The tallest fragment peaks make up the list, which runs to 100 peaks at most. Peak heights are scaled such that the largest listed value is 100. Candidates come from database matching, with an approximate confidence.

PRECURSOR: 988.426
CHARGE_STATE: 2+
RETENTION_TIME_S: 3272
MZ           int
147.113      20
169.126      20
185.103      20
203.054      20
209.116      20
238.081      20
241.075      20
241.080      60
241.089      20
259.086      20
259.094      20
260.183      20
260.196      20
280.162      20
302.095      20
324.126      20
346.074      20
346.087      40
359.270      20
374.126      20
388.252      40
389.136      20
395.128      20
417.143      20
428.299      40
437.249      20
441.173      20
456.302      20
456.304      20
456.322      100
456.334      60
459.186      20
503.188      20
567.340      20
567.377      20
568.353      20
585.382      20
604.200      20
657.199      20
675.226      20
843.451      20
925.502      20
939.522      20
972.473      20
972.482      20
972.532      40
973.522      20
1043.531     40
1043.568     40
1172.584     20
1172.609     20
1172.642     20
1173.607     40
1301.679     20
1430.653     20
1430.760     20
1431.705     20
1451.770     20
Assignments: [(147.113, "y1+"), (260.196, "y2+"), (359.270, "y3+"), (456.322, "y4+"), (843.451, "y7+"), (972.482, "y8+"), (1043.531, "y9+"), (1172.584, "y10+"), (1430.653, "y12+"), (302.095, "b3+"), (567.340, "y5-H2O+"), (657.199, "b6-H2O+"), (346.087, "internal DDD")]
Putative peptide: ADDDEEEEAEEEEPVIK
Conf.: 99%
Lower-ranked matches: none close
Modifications: none
Molecular formula: C80H122N18O40
Matched intensity: 26%
Bond coverage: 10 of 16
Protein: RRM domain-containing protein (CHLRE_06g275100v5, A0A2K3DNK6)
Residues: 207-223
Species: Chlamydomonas reinhardtii
Order not shown by the fragments: A1-D3, D4-E5

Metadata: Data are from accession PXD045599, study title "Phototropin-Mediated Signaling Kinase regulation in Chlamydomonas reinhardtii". Source species: Chlamydomonas reinhardtii. The digesting enzyme was trypsin. Spectrometer: TripleTOF 5600.